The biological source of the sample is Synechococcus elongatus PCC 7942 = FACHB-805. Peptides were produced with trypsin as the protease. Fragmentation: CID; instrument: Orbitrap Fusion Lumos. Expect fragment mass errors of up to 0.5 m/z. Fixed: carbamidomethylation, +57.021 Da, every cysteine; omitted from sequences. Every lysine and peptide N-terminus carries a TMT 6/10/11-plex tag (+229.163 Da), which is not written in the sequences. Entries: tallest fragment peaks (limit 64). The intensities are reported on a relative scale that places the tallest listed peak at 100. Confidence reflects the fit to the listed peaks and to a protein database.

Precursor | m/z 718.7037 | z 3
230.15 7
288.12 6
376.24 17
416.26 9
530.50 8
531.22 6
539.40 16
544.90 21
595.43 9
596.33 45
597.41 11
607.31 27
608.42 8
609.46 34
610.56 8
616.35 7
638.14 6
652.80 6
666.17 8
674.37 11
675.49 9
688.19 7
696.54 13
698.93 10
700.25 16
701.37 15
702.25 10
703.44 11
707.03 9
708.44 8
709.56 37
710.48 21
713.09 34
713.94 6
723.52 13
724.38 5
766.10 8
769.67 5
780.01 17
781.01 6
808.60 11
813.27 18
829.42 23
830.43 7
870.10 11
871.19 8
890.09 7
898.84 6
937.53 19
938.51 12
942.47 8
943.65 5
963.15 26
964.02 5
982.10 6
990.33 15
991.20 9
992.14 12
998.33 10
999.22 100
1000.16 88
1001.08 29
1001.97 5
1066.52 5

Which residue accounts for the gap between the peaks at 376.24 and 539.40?
A residue mass of 163.06, that of tyrosine (Y), matches the observed gap of 163.16.

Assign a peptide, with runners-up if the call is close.
WNSGREEEGGNLGYK (confidence 99%)

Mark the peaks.
376.24 [y1], 539.40 [y2], 596.33 [y3], 709.56 [y4], 937.53 [y7], 1066.52 [y8], 769.67 [y12++], 870.10 [y14++], 416.26 [b1], 674.37 [b4], 544.90 [b7++], 609.46 [b8++], 666.17 [b10++], 723.52 [b11++], 780.01 [b12++], 808.60 [b13++], 890.09 [b14++], 942.47 [b6-NH3], 713.09 [parent-H2O+++], 597.41 [y3 M+1], 710.48 [y4 M+1], 938.51 [y7 M+1], 943.65 [b6-NH3 M+1]

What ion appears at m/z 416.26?
m/z 416.26 represents b1, namely the first residue (W), charge 1+.